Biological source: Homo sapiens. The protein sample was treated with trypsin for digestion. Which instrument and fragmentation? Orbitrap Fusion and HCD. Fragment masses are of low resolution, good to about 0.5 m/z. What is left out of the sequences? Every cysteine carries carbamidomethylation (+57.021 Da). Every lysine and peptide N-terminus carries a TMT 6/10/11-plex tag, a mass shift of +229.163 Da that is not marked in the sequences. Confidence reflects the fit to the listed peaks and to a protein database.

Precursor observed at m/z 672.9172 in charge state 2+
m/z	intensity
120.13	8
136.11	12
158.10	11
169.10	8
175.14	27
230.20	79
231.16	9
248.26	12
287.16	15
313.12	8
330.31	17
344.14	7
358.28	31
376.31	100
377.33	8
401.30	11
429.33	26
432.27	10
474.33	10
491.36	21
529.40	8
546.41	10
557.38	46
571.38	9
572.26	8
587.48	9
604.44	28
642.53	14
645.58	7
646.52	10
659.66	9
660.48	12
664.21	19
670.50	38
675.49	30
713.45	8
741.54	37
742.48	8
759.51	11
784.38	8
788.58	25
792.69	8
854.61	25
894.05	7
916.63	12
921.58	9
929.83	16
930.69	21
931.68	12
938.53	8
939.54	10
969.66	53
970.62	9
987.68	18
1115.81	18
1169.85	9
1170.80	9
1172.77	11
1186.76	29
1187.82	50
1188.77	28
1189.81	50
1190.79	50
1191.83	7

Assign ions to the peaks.
| m/z | ion |
|---|---|
| 287.16 | b(1) |
| 330.31 | a(2) |
| 358.28 | b(2) |
| 376.31 | y(1) |
| 377.33 | y(1) M+1 |
| 401.30 | a(3) |
| 429.33 | b(3) |
| 474.33 | y(2)-NH3 |
| 491.36 | y(2) |
| 529.40 | a(4) |
| 557.38 | b(4) |
| 587.48 | y(3)-NH3 |
| 604.44 | y(3) |
| 664.21 | parent-H2O(2+) |
| 670.50 | b(5) |
| 675.49 | y(4) |
| 713.45 | a(6) |
| 741.54 | b(6) |
| 742.48 | b(6) M+1 |
| 788.58 | y(5) |
| 854.61 | b(7) |
| 916.63 | y(6) |
| 969.66 | b(8) |
| 987.68 | y(7) |

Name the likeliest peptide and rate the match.
GAAQLALDK
How sure: high
Next best: none close